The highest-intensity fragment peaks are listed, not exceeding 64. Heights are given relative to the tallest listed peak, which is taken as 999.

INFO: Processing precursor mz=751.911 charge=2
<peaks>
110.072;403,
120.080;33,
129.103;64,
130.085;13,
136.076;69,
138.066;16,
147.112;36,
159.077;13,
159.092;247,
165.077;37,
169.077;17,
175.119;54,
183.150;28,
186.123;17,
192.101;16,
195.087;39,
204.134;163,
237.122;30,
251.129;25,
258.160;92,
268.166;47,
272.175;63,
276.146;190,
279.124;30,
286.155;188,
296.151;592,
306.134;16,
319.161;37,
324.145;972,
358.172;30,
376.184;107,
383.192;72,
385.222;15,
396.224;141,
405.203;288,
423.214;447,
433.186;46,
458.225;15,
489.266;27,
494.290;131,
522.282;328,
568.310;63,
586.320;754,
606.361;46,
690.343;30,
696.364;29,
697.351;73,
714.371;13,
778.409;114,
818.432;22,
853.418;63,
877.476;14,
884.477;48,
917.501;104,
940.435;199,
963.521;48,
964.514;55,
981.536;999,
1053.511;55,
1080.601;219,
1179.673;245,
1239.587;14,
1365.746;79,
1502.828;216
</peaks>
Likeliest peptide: HWVVPGLQPLGDGK [0.99]
Modified residues: none; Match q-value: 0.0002; Protein: Phosphatidylethanolamine-binding protein (BJF96_g6221, A0A2J8FCZ7); Position in protein: 101-114; Organism: Verticillium dahliae; Precursor neutral mass: 1501.807 Da
Annotation: 110.072 (Imm-H); 129.103 (y1-H2O); 130.085 (y1-NH3); 147.112 (y1); 159.092 (Imm-W); 186.123 (y2-H2O); 204.134 (y2); 258.160 (int WV-CO); 268.166 (int PGL); 286.155 (int WV); 296.151 (a2); 306.134 (b2-H2O); 319.161 (y3); 324.145 (b2); 358.172 (y4-H2O); 376.184 (y4); 383.192 (int PLGD); 385.222 (int WVV); 396.224 (int PGLQ); 405.203 (b3-H2O); 423.214 (b3); 489.266 (y5); 494.290 (a4); 522.282 (b4); 568.310 (y6-H2O); 586.320 (y6); 606.361 (int PGLQPL); 696.364 (y7-H2O); 697.351 (y7-NH3); 714.371 (y7); 884.477 (y9); 917.501 (b8); 963.521 (y10-H2O); 964.514 (y10-NH3); 981.536 (y10); 1080.601 (y11); 1179.673 (y12); 1365.746 (y13)

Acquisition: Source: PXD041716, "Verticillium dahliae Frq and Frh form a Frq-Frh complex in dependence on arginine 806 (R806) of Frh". Source organism: Verticillium dahliae JR2. Sample details: strain: JR2; material: mycelium; medium: simulated xylem medium; time: 2 days; extract: GFP pull-down eluate. Cleavage enzyme: trypsin. Tandem mass spectra were obtained on Q Exactive HF. Multiply charged fragments may be listed at their singly charged m/z, since the data were charge-deconvoluted.